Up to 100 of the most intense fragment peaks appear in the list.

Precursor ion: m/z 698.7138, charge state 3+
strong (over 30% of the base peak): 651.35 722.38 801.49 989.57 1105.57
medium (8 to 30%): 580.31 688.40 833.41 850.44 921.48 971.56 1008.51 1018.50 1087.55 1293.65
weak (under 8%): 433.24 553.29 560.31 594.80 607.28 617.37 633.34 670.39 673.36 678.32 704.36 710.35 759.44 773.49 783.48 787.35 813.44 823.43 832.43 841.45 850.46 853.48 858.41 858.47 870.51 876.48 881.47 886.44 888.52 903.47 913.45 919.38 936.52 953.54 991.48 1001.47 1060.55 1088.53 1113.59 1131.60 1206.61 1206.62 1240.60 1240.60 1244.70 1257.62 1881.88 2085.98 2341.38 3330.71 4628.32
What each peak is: 433.24 = y4+; 553.29 = y11++; 580.31 = y5+; 594.80 = y12-H2O++; 617.37 = b5+; 633.34 = y6-H2O+; 651.35 = y6+; 670.39 = b6-H2O+; 688.40 = b6+; 722.38 = y7+; 773.49 = a7+; 783.48 = b7-H2O+; 801.49 = b7+; 832.43 = y8-H2O+; 833.41 = y8-NH3+; 850.44 = y8+; 870.51 = b8-H2O+; 888.52 = b8+; 903.47 = y9-H2O+; 921.48 = y9+; 971.56 = b9-H2O+; 989.57 = b9+; 991.48 = y10-NH3+; 1008.51 = y10+; 1087.55 = y11-H2O+; 1105.57 = y11+; 1206.61 = y12+; 1244.70 = b12+; 1293.65 = y13+
Potential peptides:
1) KDLIFAISTPSAQAAFNATK - 99%
PTMs: none | Theoretical neutral mass: 2093.1157 Da | Matched intensity: 81% | Bonds covered: 12 of 19 | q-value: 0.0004 | Protein match: ABC-type transport system, sugar-family extracellular solute-binding protein (CD630_08730, Q18A65) | Protein's organism: Clostridioides difficile

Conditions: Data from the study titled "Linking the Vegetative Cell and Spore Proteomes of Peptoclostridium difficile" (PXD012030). The sample analysed here came from Clostridioides difficile 630. Peptides were generated by digestion with trypsin.